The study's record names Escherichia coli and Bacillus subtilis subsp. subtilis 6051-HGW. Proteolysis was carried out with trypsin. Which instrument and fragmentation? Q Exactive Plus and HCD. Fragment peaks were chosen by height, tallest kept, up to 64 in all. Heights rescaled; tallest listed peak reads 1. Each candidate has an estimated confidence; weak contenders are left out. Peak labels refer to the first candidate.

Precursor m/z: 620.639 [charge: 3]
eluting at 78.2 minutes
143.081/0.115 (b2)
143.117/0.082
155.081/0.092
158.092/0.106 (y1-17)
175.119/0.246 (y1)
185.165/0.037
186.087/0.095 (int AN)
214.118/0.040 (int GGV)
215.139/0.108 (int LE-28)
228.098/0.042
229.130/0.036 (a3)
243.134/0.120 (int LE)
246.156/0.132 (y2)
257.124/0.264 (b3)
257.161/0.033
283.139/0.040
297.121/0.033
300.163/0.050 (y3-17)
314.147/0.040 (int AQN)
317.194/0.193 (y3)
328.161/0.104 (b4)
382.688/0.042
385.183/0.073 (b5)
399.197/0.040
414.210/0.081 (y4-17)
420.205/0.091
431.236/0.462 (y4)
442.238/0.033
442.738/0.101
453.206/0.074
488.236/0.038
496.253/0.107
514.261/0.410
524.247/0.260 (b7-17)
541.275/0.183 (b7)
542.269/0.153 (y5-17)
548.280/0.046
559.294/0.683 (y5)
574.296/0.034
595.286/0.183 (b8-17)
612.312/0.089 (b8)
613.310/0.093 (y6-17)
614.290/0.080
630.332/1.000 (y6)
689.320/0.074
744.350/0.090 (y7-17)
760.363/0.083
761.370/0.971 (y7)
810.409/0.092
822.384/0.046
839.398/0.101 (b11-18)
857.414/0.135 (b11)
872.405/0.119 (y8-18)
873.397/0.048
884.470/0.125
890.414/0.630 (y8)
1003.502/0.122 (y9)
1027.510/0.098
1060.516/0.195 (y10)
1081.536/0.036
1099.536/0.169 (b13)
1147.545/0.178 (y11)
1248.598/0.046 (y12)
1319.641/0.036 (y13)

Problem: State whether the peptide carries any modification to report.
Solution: Negative.

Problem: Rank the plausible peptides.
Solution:
1) AANAGGVATSGLEMAQNAAR 0.99